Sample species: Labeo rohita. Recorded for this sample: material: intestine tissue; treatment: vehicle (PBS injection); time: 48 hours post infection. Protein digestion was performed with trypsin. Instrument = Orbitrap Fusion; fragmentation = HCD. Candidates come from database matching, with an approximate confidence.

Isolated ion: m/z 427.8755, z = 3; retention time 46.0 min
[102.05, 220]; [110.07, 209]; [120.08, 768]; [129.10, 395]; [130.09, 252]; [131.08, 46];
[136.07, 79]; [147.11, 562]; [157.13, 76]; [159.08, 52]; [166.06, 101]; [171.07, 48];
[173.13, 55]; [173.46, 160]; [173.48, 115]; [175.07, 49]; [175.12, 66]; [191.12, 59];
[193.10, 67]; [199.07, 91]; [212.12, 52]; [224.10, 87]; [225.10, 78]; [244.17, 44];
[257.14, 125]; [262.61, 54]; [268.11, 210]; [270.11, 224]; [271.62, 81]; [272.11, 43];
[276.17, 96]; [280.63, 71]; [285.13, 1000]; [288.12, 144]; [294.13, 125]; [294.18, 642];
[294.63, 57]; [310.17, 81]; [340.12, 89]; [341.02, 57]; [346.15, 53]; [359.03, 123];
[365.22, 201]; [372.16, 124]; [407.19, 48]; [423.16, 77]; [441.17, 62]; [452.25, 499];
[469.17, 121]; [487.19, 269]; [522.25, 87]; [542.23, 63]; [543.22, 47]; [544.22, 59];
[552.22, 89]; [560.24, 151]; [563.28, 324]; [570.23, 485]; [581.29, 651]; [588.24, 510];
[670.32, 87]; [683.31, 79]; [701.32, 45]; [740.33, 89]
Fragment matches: 102.05 imm E, 110.07 imm H, 120.08 imm F, 129.10 y1-H2O, 130.09 y1-NH3, 131.08 internal SA-CO, 147.11 y1, 159.08 internal SA, 225.10 internal HS, 257.14 a2, 270.11 internal ESA-H2O, 276.17 y2-H2O, 285.13 b2, 288.12 internal ESA, 294.18 y2, 340.12 internal HSD, 365.22 y3, 372.16 b3, 441.17 internal HSDT, 452.25 y4, 487.19 b4, 560.24 a5, 563.28 y5-H2O, 570.23 b5-H2O, 581.29 y5, 588.24 b5, 683.31 b6-H2O, 701.32 b6
Proposed peptide: FHSDTIESAFK
Reliability: 99%
Lower-ranked matches: n/a
Modifications: none; Calculated monoisotopic mass: 1280.6037 Da; Matched intensity: 74%; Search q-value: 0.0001; From protein: Warm-temperature acclimation related 65 kDa protein (Wap 65, A0A0U2GRZ6); Location: 125-135; Species: Labeo rohita